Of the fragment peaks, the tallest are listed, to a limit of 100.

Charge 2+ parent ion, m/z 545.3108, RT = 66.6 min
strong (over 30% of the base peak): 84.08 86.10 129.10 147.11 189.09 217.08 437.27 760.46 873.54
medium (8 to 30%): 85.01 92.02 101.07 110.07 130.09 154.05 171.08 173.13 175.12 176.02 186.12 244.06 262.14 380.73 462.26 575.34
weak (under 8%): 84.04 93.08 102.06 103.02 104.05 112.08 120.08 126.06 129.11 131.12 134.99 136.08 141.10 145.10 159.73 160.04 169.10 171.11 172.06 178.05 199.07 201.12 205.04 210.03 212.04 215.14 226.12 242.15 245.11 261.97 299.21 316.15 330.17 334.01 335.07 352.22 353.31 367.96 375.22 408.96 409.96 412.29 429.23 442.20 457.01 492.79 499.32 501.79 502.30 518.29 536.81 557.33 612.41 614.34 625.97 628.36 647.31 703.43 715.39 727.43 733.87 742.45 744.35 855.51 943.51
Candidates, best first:
1) SELGKLSLDK, probability 0.99
Mods: none; Precursor error: -0.6 ppm; Intensity explained: 74%; Cleavages seen: 9 of 9; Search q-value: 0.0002; Order not fixed by the main ion series: none
What each peak is:
mz,ion
84.04,immonium E-H2O
84.08,immonium K-NH3
86.10,immonium L/I
102.06,immonium E
129.10,y1-H2O+
130.09,y1-NH3+
147.11,y1+
171.11,int(LG)
173.13,int(LS-CO)
186.12,int(GK)
189.09,a2+
199.07,b2-H2O+
201.12,int(LS)
217.08,b2+
245.11,y2-NH3+
262.14,y2+
299.21,int(LGK)
316.15,int(SLD)
330.17,b3+
352.22,y6++
375.22,y3+
380.73,y7++
412.29,int(LGKL)
429.23,int(LSLD)
437.27,y8++
462.26,y4+
492.79,y9-H2O++
501.79,y9++
557.33,y5-H2O+
575.34,y5+
703.43,y6+
715.39,b7+
742.45,y7-H2O+
760.46,y7+
873.54,y8+
943.51,b9+

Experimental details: Organisms in this study: Homo sapiens and Mus musculus. The peptides result from digestion with trypsin. Data acquired on Q Exactive.